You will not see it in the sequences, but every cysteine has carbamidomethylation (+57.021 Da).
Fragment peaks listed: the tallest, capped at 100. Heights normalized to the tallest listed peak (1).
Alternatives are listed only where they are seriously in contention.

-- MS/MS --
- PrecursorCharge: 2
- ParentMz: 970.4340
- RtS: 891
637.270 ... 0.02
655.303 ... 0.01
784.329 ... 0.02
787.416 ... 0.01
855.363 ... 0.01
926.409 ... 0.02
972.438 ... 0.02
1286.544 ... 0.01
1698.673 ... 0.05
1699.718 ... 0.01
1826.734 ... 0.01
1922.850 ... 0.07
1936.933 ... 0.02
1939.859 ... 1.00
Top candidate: IQGGGNQSSGQAAFGNMCR
Match confidence: 0.90
Mods: only the fixed ones | Chemical formula: C76H122N28O28S2 | Calculated monoisotopic mass: 1938.8425 Da | Share of listed intensity explained: 84% | Bonds covered: 5 of 18 | Protein's organism: Phytophthora nicotianae
What each peak is: [(655.303, "b7"), (784.329, "y6"), (855.363, "y7"), (926.409, "y8"), (1826.734, "y18"), (1939.859, "precursor")]

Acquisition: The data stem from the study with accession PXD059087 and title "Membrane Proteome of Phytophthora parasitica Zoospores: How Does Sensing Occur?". The material is from Phytophthora nicotianae. Protease: trypsin. Recorded on timsTOF Pro.